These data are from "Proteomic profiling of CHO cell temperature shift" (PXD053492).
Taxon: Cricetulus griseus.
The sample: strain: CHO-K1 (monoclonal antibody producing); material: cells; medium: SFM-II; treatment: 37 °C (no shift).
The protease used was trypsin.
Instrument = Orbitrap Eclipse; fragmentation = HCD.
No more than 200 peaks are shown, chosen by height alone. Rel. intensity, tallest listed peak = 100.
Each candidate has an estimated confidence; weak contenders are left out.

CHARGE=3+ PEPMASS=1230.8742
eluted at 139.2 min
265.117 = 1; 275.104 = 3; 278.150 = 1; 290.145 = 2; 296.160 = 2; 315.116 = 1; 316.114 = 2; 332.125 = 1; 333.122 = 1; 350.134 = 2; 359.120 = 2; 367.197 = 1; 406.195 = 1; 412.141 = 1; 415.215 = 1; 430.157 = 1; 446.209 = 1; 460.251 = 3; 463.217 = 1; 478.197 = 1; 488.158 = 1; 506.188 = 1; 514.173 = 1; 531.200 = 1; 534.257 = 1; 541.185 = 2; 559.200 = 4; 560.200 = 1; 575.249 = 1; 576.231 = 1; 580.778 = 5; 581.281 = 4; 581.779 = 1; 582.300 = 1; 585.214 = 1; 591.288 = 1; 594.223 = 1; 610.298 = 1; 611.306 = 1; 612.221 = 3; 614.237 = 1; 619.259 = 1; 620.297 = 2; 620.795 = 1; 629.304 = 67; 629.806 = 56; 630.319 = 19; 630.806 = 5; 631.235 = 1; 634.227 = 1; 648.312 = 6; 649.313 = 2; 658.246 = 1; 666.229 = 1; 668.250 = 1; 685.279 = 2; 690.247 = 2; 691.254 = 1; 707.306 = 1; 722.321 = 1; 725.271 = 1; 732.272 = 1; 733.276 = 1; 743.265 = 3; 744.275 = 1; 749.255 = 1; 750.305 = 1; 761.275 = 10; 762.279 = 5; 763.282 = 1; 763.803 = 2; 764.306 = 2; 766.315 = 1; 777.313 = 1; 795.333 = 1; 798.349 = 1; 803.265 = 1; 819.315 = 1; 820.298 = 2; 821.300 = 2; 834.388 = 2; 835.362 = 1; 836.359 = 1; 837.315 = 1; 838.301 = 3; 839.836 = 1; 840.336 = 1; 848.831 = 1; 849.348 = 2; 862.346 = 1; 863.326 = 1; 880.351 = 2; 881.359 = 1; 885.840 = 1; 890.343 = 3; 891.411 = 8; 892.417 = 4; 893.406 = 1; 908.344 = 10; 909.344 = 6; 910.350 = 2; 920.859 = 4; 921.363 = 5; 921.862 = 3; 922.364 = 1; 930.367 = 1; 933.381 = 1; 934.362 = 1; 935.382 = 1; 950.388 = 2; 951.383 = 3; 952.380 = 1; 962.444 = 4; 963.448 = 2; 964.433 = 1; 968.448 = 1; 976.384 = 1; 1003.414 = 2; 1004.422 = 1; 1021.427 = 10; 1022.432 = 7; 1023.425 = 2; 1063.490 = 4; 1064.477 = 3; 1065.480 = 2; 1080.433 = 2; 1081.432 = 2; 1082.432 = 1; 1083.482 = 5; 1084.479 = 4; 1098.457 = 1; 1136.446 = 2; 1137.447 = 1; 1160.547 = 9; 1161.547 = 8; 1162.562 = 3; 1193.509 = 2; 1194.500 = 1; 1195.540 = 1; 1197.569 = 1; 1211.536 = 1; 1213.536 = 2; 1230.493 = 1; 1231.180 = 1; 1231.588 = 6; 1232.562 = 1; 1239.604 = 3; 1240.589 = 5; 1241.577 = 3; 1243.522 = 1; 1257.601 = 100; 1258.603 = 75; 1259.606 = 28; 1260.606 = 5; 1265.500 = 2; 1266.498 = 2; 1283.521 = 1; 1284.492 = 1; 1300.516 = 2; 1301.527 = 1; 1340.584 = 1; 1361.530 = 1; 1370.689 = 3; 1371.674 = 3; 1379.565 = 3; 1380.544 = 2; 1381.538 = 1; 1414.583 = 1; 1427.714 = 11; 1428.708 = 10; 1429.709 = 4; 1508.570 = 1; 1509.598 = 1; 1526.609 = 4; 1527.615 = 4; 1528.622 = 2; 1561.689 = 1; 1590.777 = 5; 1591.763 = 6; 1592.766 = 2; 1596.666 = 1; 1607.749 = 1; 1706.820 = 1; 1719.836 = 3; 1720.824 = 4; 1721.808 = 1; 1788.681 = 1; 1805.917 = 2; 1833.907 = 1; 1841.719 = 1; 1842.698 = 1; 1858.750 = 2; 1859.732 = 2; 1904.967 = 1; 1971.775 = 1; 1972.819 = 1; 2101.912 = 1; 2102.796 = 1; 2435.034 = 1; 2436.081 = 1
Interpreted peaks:
mz,ion
290.145,y2+ +DR
460.251,y4+ +GI
591.288,y5+ +M
648.312,y6+ +G
834.388,y7+ +W
891.411,y8+ +G
446.209,y8++
962.444,y9+ +A
1063.490,y10+ +T
1160.547,y11+ +P
580.778,y11++
1257.601,y12+ +P
629.304,y12++
1370.689,y13+ +L
1427.714,y14+ +G
1590.777,y15+ +Y
1719.836,y16+ +E
430.157,b5+
559.200,b6+ +E
761.275,b8+ +AM
908.344,b9+ +F
1021.427,b10+ +I
1136.446,b11+ +D
1265.500,b12+ +E
1526.609,b14+ +NF
1239.604,y12-H2O+
1240.589,y12-NH3+
620.297,y12-H2O++
412.141,b5-H2O+
541.185,b6-H2O+
612.221,b7-H2O+
743.265,b8-H2O+
890.343,b9-H2O+
1003.414,b10-H2O+
1361.530,b13-H2O+
1509.598,b14-NH3+
1841.719,b17-NH3+
531.200,a6+
733.276,a8+
880.351,a9+
278.150,internal PPT-H2O
296.160,internal PPT
316.114,internal DEA
332.125,internal EAM
333.122,internal C(+57.02)TA
350.134,internal EYG
359.120,internal DEN
367.197,internal PPTA
406.195,internal LEY
415.215,internal TALE
463.217,internal LEYG
506.188,internal DENF
610.298,internal PPTAGW
560.200,b6+ iso1
581.281,y11++ iso1
581.779,y11++ iso2
611.306,internal PPTAGW iso1
620.795,y12-H2O++ iso1
629.806,y12++ iso1
649.313,y6+ iso1
762.279,b8+ iso1
763.282,b8+ iso2
881.359,a9+ iso1
892.417,y8+ iso1
909.344,b9+ iso1
910.350,b9+ iso2
963.448,y9+ iso1
1004.422,b10-H2O+ iso1
1022.432,b10+ iso1
1137.447,b11+ iso1
1161.547,y11+ iso1
1258.603,y12+ iso1
1259.606,y12+ iso2
1260.606,y12+ iso3
1266.498,b12+ iso1
1428.708,y14+ iso1
1429.709,y14+ iso2
1527.615,b14+ iso1
1528.622,b14+ iso2
Best candidate: AAGDDEAMFIDENFC(+57.02)TALEYGLPPTAGWGMGIDR
ID confidence: 99%
Elemental formula: C161H236N40O54S3
Monoisotopic mass: 3689.6113 Da
Share of listed intensity explained: 73%
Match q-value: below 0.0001
Protein: Lysine--tRNA ligase (KARS1, P37879)
Residues: 520-553
Species: Cricetulus griseus
Measured neutral mass: 3689.601 Da